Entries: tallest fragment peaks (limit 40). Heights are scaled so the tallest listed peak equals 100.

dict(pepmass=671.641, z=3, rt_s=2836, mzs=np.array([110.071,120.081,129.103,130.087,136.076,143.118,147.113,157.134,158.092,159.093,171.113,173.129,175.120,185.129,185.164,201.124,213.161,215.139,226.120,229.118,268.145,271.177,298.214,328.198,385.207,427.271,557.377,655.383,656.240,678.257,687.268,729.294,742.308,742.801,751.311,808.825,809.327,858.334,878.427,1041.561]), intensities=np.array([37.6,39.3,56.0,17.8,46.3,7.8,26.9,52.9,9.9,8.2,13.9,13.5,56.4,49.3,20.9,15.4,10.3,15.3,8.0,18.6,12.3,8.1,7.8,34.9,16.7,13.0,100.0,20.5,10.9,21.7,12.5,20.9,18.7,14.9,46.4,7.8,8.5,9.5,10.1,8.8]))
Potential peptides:
1. LAIVDPTSGDQPLYNEDK with a calcium ion in place of two protons (+37.947 Da) (unlocalised) | 40%
Precursor neutral mass: 2011.901 Da
Fragment annotation: 147.11 y(1) +K | 878.43 y(7) | 751.31 y(13)^2+ | 808.83 y(14)^2+ +D | 185.13 b(2) +LA | 298.21 b(3) +I | 129.10 y(1)-H2O | 130.09 y(1)-NH3 | 742.31 y(13)-H2O^2+ | 742.80 y(13)-NH3^2+ | 157.13 a(2) | 136.08 imm Y | 809.33 y(14)^2+ iso1

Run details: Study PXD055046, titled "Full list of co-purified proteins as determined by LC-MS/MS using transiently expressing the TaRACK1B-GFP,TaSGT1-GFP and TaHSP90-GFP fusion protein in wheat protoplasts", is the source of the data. The sample was taken from Triticum aestivum. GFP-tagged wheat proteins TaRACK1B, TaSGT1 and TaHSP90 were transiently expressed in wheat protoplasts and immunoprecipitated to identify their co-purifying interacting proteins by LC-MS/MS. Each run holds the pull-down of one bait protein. Sample details: material: protoplasts; genotype: transient expression of TaSGT1-GFP; treatment: bait TaSGT1-GFP; time: 16 h after transfection; extract: immunoprecipitation eluate. Peptides were produced with trypsin as the protease. MS/MS fragmentation: HCD.